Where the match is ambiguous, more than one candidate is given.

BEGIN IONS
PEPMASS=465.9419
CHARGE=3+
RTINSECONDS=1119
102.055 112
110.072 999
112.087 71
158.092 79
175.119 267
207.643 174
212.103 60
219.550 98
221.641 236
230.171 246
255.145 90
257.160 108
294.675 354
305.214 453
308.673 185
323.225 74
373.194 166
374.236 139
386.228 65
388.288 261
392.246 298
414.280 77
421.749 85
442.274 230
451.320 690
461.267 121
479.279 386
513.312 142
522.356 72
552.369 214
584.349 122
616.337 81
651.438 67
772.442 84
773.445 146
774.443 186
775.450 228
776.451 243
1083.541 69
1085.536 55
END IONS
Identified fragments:
mz,ion
451.320,y1 +K[+304.2071]
552.369,y2 +T
651.438,y3 +V
392.246,b1 +[+304.2071]-S
479.279,b2 +S
616.337,b3 +H
308.673,b3++
373.194,b4++ +E
461.267,b2-H2O
102.055,imm(E)
110.072,imm(H)
305.214,cleaved tag
Candidate sequences:
1) [+304.2071]-SSHEVTK[+304.2071], high
Modified residues: a TMTpro tag on the N-terminus and a TMTpro tag on K7
Chemical formula: C48[13C]14H104N12[15N]4O19
Monoisotopic mass: 1394.8015 Da
Error: +1.7 ppm
Explained intensity: 48%
Backbone bonds with an ion: 6 of 6
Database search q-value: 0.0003
Source protein: PHD-type domain-containing protein (At3g15120, A0A384LN22)
Residues: 3-9
Neutral mass: 1394.804 Da

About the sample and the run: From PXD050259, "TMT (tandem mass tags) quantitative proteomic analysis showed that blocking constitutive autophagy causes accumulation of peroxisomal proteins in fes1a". Source organism: Arabidopsis thaliana. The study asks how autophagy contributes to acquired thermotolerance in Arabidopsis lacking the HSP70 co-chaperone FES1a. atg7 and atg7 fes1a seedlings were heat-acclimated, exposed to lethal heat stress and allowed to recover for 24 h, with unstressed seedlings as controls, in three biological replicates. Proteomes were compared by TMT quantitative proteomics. Conditions of this sample: material: seedlings; medium: MS solid medium. Enzymatic digestion was performed using trypsin. Fragmentation by HCD; spectra measured on Q Exactive HF.